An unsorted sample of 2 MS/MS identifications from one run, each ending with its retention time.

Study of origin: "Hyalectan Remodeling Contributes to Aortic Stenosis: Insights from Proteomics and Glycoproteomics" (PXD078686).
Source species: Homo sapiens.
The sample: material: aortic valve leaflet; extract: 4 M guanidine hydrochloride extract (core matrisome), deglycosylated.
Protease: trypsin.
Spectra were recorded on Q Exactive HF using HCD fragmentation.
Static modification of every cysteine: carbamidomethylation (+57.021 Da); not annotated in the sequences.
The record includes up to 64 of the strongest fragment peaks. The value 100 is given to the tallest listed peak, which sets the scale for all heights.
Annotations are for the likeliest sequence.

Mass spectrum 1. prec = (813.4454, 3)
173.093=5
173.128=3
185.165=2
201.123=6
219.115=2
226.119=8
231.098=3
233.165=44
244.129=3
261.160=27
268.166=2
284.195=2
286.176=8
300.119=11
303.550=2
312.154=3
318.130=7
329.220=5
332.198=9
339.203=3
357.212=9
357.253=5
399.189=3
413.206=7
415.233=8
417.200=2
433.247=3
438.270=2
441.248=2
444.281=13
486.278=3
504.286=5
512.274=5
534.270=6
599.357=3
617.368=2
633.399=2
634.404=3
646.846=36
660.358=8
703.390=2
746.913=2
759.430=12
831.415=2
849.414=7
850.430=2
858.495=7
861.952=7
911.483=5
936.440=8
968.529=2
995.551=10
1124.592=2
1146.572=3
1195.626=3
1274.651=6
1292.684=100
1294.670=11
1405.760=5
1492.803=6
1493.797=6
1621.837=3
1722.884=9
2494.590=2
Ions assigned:
357.253	y_3+
444.281	y_4+
660.358	y_6+
759.430	y_7+
858.495	y_8+
995.551	y_9+
1124.592	y_10+
1195.626	y_11+
1292.684	y_12+
646.846	y_12++
1405.760	y_13+
703.390	y_13++
1492.803	y_14+
746.913	y_14++
1621.837	y_15+
1722.884	y_16+
861.952	y_16++
911.483	y_17++
261.160	b_2+
332.198	b_3+
433.247	b_4+
504.286	b_5+
617.368	b_6+
415.233	b_4-H2O+
486.278	b_5-H2O+
599.357	b_6-H2O+
233.165	a_2+
173.093	int(AT)
173.128	int(VT-CO)
201.123	int(VT)
226.119	int(ATA-H2O)
231.098	int(TE)
244.129	int(ATA)
268.166	int(LAT-H2O)
284.195	int(ALV)
286.176	int(LAT)
300.119	int(DSP)
318.130	int(TES)
357.212	int(LATA)
413.206	int(DSPI)
417.200	int(VTES)
534.270	int(PAEHV)
1493.797	y_14+ iso1
Possible peptides: {"FLATALVTESIPAEHVVTDSPIK": 0.99}
Recorded at 79.0 min

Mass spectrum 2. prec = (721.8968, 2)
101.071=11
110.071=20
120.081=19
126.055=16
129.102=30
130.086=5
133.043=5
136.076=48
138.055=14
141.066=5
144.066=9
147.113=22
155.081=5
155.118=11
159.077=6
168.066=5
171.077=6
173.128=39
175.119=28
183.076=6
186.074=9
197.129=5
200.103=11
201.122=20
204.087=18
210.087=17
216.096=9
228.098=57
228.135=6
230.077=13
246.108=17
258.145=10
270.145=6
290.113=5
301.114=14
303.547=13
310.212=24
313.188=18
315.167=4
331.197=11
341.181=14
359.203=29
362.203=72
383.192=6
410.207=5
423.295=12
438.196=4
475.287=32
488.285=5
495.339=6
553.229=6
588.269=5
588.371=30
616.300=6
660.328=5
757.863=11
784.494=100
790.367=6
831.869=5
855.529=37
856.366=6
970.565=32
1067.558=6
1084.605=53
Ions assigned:
147.113	y_1+
362.203	y_3+
475.287	y_4+
588.371	y_5+
784.494	y_7+
855.529	y_8+
970.565	y_9+
1084.605	y_10+
159.077	b_2+
246.108	b_3+
129.102	y_1-H2O+
130.086	y_1-NH3+
258.145	y_2-NH3+
141.066	b_2-H2O+
228.098	b_3-H2O+
341.181	b_4-H2O+
173.128	int(SI-CO)
197.129	int(PV)
201.122	int(SI)
216.096	int(SQ)
228.135	int(IN)
230.077	int(ND)
301.114	int(NDA)
310.212	int(PVL)
315.167	int(SIN)
383.192	int(DAPV)
423.295	int(PVLI)
101.071	imm Q
Possible peptides: {"ASSINDAPVLISQK": 0.99}
Recorded at 44.2 min